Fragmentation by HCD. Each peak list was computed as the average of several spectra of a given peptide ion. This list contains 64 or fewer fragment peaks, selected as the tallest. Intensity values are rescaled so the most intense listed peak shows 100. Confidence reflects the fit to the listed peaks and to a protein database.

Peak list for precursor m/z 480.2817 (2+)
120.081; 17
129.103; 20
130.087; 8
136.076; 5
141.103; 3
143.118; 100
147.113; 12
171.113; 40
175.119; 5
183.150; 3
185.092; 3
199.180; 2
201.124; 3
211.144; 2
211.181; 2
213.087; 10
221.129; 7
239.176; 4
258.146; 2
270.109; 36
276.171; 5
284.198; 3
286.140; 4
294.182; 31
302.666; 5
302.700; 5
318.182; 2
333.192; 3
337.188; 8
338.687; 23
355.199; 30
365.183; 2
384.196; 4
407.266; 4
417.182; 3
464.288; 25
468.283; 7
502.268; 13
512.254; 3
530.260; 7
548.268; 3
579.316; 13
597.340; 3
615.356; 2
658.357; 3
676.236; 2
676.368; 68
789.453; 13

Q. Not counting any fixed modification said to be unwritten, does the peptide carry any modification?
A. No modifications to list.

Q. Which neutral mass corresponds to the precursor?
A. 958.549 Da, which is the difference m/z − 1.00728 multiplied by 2.

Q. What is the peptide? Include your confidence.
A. GILPDGIFK - 99%

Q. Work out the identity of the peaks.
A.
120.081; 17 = imm F
129.103; 20 = y1-H2O
130.087; 8 = y1-NH3
136.076; 5 = ?
141.103; 3 = ?
143.118; 100 = a2
147.113; 12 = y1
171.113; 40 = b2
175.119; 5 = ?
183.150; 3 = internal LP-CO
185.092; 3 = internal PD-CO
199.180; 2 = ?
201.124; 3 = ?
211.144; 2 = internal LP
211.181; 2 = ?
213.087; 10 = internal PD
221.129; 7 = ?
239.176; 4 = ?
258.146; 2 = ?
270.109; 36 = internal PDG
276.171; 5 = y2-H2O
284.198; 3 = b3
286.140; 4 = internal DGI
294.182; 31 = y2
302.666; 5 = ?
302.700; 5 = ?
318.182; 2 = internal GIF
333.192; 3 = ?
337.188; 8 = ?
338.687; 23 = y6^2+
355.199; 30 = ?
365.183; 2 = ?
384.196; 4 = ?
407.266; 4 = y3
417.182; 3 = ?
464.288; 25 = y4
468.283; 7 = ?
502.268; 13 = ?
512.254; 3 = ?
530.260; 7 = internal PDGIF
548.268; 3 = ?
579.316; 13 = y5
597.340; 3 = ?
615.356; 2 = ?
658.357; 3 = y6-H2O
676.236; 2 = ?
676.368; 68 = y6
789.453; 13 = y7